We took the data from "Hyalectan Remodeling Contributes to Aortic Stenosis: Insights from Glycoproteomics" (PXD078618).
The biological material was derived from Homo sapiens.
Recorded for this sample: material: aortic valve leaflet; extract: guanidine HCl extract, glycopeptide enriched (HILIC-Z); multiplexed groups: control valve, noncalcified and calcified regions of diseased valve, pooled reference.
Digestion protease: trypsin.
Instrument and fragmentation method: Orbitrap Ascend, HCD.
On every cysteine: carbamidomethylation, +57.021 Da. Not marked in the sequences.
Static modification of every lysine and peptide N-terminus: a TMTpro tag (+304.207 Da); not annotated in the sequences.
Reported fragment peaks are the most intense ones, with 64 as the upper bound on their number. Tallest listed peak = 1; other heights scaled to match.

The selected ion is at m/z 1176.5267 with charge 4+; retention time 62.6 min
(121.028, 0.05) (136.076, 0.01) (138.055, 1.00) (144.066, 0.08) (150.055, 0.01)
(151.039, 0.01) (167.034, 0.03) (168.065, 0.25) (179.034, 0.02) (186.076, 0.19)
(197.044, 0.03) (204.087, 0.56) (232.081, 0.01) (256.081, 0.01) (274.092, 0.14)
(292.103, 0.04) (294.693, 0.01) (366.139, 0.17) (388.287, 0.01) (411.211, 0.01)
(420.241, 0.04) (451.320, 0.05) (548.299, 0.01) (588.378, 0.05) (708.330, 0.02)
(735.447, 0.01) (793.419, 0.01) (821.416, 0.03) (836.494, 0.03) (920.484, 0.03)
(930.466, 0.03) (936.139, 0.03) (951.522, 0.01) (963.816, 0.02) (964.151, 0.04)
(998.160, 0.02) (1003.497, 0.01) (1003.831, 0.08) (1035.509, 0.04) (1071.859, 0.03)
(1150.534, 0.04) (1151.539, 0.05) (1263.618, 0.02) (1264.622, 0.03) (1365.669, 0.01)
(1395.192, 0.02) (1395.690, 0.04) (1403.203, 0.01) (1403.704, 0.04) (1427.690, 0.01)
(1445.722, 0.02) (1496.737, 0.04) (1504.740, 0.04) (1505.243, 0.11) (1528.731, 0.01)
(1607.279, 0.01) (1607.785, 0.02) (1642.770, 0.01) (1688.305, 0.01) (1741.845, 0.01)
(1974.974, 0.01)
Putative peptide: DQCIVDDITYNVNDTFHK, glycosylated (about 1898 Da of glycan, composition uncertain) (probable, 90%)
Neutral mass: 4702.078 Da
Ion assignments: 138.055 HexNAc fragment oxonium | 204.087 HexNAc oxonium | 168.065 HexNAc-2H2O oxonium | 186.076 HexNAc-H2O oxonium | 366.139 HexHexNAc oxonium | 274.092 NeuAc-H2O oxonium | 1505.243 Y1^2+ 13C | 144.066 HexNAc fragment oxonium | 451.320 y1 | 1151.539 b7 13C | 588.378 y2 | 1150.534 b7 | 420.241 b1 | 1035.509 b6 | 1504.740 Y1^2+ | 1403.704 Y0^2+ 13C | 292.103 NeuAc oxonium | 920.484 b5 | 821.416 b4 | 836.494 y4 | 1264.622 b8 13C | 708.330 b3 | 1263.618 b8 | 548.299 b2 | 1403.203 Y0^2+ | 294.693 y2^2+ | 951.522 y5 | 136.076 imm(Y) | 735.447 y3 | 1003.497 Y1^3+ | 793.419 a4